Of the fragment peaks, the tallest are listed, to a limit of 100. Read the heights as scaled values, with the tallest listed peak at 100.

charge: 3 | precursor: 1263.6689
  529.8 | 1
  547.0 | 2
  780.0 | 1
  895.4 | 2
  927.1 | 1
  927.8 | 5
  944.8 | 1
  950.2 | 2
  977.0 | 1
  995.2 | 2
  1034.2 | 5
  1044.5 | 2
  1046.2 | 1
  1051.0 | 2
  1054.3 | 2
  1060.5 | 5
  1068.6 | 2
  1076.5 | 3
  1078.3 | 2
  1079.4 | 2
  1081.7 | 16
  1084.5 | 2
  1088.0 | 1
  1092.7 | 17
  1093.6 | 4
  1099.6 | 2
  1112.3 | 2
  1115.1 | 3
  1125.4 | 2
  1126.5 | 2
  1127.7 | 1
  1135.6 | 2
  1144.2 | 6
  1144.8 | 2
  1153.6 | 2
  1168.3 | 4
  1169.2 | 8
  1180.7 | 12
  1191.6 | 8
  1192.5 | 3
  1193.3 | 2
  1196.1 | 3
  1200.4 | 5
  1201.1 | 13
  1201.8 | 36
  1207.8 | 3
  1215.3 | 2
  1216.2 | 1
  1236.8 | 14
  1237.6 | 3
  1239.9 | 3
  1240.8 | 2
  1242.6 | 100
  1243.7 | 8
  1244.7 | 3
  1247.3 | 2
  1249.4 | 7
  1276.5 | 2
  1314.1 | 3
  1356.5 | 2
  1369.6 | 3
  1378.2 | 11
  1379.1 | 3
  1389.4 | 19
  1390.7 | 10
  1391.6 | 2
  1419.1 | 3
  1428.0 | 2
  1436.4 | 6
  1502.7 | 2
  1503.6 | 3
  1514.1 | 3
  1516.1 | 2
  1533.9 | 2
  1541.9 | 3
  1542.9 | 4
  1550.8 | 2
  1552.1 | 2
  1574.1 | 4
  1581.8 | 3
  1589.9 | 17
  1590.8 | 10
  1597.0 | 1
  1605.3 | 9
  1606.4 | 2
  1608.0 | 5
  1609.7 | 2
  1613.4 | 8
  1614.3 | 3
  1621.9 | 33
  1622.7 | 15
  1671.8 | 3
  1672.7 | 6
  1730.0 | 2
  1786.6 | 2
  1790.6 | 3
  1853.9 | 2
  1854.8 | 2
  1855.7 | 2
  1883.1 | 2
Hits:
#1 ADFNVPM[Oxidation]KDGAITNDNRIVQALPTINYLIENNAK (90%)
Chemical formula: C165H266N46O54S
Mass error: +17.0 ppm
Intensity explained: 28%
Cleavages seen: 8 of 33
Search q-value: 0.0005
Protein: Phosphoglycerate kinase (pgk, A0A2T5IN96)
Location: 20-53
Observed mass: 3787.985 Da
Residues the ladder does not order: A1-D2, F3-V5, P6-D9, G10-A11, I12-D15, N16-V19, Q20-A21, P23-K34
Identified fragments:
1201.8	y32 3+
1621.9	y29 2+
1389.4	y12
1092.7	y19 2+
1081.7	y29 3+
1378.2	y25 2+
1605.3	b15
1200.4	b22 2+
1034.2	b9
1314.1	y23 2+
1502.7	y13
1044.5	b19 2+
1606.4	b15 isotope

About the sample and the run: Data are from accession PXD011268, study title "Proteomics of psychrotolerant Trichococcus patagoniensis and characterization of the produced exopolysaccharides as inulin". Sampled organism(s): Trichococcus patagoniensis. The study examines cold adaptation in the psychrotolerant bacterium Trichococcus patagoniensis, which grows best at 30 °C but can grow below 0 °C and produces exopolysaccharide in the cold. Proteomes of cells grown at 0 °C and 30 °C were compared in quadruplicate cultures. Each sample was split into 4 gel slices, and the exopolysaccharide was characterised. Sample details: strain: DSM 18806T; material: cells; treatment: growth at 0 °C; extract: French press lysate, in-gel tryptic digest; fraction: gel slice c. enzyme=trypsin. The fragmentation method was CID, and the measurements were made on LTQ Orbitrap. The fragment scans are low resolution (about ±0.5 m/z).